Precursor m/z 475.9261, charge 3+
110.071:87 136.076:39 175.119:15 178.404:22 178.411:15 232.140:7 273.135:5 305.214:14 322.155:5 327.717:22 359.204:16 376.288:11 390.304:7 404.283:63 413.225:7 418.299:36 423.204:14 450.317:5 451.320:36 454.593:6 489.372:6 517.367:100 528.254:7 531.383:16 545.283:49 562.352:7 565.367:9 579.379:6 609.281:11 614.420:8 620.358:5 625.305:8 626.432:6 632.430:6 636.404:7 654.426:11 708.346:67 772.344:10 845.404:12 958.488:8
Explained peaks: 175.119 -> y1 +R; 322.155 -> y2 +M[+15.9949]; 423.204 -> y3 +T; 609.281 -> y4 +W; 772.344 -> y5 +Y; 404.283 -> b1 +[+304.2071]-V; 517.367 -> b2 +L; 654.426 -> b3 +H; 327.717 -> b3++; 359.204 -> y3-CH4SO; 545.283 -> y4-CH4SO; 708.346 -> y5-CH4SO; 845.404 -> y6-CH4SO; 958.488 -> y7-CH4SO; 376.288 -> a1; 489.372 -> a2; 626.432 -> a3; 454.593 -> p-CH4SO+++; 110.071 -> immonium H; 136.076 -> immonium Y; 305.214 -> whole tag
Proposed peptides:
1) [+304.2071]-VLHYWTM[+15.9949]R | 99%
Precursor mass error: +0.4 ppm; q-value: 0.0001; Organism: Homo sapiens; Measured neutral mass: 1424.756 Da

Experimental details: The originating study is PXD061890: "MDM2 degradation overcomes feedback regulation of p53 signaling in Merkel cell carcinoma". The sample was obtained from Homo sapiens. Proteolytic enzyme: trypsin. Data were collected with HCD fragmentation on Orbitrap Fusion Lumos.